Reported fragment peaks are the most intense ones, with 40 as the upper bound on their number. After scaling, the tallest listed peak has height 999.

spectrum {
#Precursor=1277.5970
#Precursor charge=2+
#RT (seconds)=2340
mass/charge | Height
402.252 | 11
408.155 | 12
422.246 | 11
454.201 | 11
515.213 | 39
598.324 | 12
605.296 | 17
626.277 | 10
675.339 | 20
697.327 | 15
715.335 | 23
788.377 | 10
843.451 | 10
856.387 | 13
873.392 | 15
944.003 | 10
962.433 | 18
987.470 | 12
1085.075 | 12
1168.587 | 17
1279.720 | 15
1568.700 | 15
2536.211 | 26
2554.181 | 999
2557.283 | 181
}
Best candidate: AAGEDASLASLTVDYGAGETAGDLDGK
Certainty: 60%
Peak assignments: 675.339 [y7] | 962.433 [y10] | 1568.700 [y16] | 515.213 [b6] | 715.335 [b8] | 873.392 [b10] | 697.327 [b8-18] | 1168.587 [b13-18] | 2554.181 [parent]

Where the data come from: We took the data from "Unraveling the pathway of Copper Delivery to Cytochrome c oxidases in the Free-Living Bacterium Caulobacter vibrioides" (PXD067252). Organism: Caulobacter vibrioides NA1000. Experimental condition: strain: NA1000; material: whole cells. Proteolytic enzyme: trypsin. Mass spectrometer: timsTOF Pro.